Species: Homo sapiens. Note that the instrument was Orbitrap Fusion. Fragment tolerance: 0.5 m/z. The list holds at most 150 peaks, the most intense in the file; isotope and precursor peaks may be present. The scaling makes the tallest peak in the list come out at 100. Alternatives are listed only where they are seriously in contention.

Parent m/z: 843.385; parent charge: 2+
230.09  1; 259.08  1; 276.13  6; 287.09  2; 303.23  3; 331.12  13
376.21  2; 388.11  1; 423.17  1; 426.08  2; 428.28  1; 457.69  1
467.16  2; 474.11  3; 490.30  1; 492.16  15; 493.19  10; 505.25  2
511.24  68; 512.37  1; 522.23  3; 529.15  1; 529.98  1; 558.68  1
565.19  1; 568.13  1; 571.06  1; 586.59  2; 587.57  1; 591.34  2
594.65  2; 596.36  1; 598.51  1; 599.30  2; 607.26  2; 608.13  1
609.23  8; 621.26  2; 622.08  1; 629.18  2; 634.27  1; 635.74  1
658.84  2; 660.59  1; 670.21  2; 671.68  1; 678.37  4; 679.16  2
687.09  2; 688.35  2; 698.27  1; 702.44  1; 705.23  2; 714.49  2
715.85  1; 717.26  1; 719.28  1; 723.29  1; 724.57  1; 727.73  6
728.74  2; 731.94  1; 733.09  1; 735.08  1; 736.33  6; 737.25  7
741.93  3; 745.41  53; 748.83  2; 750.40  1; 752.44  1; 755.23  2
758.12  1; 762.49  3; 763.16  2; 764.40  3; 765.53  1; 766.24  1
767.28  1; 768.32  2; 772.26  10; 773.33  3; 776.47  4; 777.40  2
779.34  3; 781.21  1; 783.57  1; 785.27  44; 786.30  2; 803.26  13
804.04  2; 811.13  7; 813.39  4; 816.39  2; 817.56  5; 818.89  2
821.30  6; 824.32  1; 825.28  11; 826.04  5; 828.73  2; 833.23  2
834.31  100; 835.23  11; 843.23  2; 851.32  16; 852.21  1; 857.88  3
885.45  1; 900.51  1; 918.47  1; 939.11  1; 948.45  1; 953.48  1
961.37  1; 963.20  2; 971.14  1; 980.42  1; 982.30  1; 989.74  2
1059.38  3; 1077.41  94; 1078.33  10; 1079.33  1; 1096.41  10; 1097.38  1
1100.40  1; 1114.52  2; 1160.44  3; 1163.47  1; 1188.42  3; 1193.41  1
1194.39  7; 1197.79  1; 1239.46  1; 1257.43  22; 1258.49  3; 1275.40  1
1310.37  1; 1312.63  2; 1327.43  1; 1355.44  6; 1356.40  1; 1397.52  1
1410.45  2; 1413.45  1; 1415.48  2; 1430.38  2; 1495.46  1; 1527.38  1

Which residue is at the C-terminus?
Residue: arginine (R).

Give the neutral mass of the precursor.
With 1.00728 as the proton mass, (m/z − 1.00728) × 2 = 1684.755 Da.

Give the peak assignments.
276.13 y2 +TR
492.16 y4 +SE
851.32 y7 +PFD
426.08 y7^2+
1077.41 y9 +PE
1355.44 y11 +PT(ph)
331.12 b1 +(tmt)-T
609.23 b3 +PT(ph)
1194.39 b8
474.11 y4-H2O
736.33 y6-H2O
1059.38 y9-H2O
1160.44 y10-H3PO4
1257.43 y11-H3PO4
511.24 b3-H3PO4
688.35 b4-H2O
1096.41 b8-H3PO4
1312.63 b10-H3PO4
303.23 a1
834.31 precursor-H2O^2+
512.37 b3-H3PO4 isotope
852.21 y7 isotope
1078.33 y9 isotope
1097.38 b8-H3PO4 isotope
1356.40 y11 isotope

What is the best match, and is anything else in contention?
{"(tmt)-TPT(ph)PEPFDSETR": "99%"}

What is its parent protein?
Nuclear receptor-binding protein 2 (NRBP2, Q9NSY0), residues 409 to 420.

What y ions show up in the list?
y2, y4, y7, y9 and y11.

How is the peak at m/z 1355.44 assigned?
m/z 1355.44 is assigned as y11, that is, the last 11 residues (PTPEPFDSETR), charge 1+.